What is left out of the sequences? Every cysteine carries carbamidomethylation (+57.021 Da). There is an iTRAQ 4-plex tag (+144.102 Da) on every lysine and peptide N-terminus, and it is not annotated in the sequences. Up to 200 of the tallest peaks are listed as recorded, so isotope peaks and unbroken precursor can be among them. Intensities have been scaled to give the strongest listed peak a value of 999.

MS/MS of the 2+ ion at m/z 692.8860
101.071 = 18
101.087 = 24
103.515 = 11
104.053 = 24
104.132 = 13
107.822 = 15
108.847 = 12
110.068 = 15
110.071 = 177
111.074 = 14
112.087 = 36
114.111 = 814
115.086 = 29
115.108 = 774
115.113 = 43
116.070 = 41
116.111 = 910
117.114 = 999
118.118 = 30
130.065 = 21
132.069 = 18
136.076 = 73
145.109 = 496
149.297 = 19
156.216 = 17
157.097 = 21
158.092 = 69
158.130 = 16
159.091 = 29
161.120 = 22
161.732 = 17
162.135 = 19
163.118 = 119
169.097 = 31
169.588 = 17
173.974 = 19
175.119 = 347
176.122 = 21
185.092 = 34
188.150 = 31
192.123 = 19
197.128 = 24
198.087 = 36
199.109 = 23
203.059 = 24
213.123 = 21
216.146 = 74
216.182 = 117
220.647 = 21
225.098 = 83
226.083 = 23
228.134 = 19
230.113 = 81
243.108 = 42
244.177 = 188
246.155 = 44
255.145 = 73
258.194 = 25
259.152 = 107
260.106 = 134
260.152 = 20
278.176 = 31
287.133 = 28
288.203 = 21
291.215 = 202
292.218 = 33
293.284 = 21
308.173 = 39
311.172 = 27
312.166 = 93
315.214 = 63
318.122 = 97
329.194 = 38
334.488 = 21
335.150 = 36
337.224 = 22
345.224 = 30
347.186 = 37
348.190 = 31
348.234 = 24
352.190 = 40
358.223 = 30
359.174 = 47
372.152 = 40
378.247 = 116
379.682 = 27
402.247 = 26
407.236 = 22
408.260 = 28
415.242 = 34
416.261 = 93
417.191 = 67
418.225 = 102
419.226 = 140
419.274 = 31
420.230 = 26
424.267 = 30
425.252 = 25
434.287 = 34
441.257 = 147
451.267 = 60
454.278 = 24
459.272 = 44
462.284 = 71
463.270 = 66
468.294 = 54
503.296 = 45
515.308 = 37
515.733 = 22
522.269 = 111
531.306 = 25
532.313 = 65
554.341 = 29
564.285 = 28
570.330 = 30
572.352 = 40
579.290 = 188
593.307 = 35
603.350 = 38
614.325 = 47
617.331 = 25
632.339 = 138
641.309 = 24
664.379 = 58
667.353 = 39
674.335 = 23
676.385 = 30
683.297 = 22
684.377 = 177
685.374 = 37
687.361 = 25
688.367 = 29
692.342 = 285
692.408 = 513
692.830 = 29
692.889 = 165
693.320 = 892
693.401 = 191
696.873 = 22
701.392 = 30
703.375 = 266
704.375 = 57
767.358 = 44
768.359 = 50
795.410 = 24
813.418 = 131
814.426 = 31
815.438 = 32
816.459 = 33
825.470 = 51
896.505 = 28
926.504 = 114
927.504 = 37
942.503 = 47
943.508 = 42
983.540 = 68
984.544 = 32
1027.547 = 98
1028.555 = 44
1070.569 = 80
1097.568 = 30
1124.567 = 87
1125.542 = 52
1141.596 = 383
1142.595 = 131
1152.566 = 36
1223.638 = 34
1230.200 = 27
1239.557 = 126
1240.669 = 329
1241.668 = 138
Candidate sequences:
  VNTIENQIGPR (confidence 99%)
Modified residues: only the fixed ones | Theoretical neutral mass: 1383.7592 Da | From protein: Fibrous sheath-interacting protein 2 (Fsip2, A2ARZ3) | Species: Mus musculus | Measured neutral mass: 1383.757 Da | Residues whose order the peaks leave open: Q7-I8, G9-P10
Annotated peaks: 101.071 -> immonium Q; 112.087 -> immonium R-NH3; 114.111 -> reporter ion; 115.108 -> reporter ion; 115.113 -> reporter ion; 116.111 -> reporter ion; 117.114 -> reporter ion; 118.118 -> reporter ion isotope; 145.109 -> whole tag; 158.092 -> y1-NH3; 175.119 -> y1; 176.122 -> y1 isotope; 216.182 -> a1; 244.177 -> b1; 255.145 -> y2-NH3; 312.166 -> y3-NH3; 329.194 -> y3; 358.223 -> b2; 372.152 -> internal ENQ; 424.267 -> y4-H2O; 425.252 -> y4-NH3; 441.257 -> b3-H2O; 459.272 -> b3; 554.341 -> b4-H2O; 570.330 -> y5; 572.352 -> b4; 667.353 -> y6-NH3; 684.377 -> y6; 685.374 -> y6 isotope; 692.889 -> precursor++; 701.392 -> b5; 795.410 -> y7-H2O; 813.418 -> y7; 814.426 -> y7 isotope; 815.438 -> b6; 926.504 -> y8; 927.504 -> y8 isotope; 1027.547 -> y9; 1028.555 -> y9 isotope; 1124.567 -> y10-NH3; 1141.596 -> y10; 1142.595 -> y10 isotope

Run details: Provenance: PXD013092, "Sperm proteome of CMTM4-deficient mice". Taxon: Mus musculus. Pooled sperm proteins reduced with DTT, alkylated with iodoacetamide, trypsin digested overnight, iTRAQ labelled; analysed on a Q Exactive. Digestion protease: trypsin. Mass spectrometer used: Q Exactive.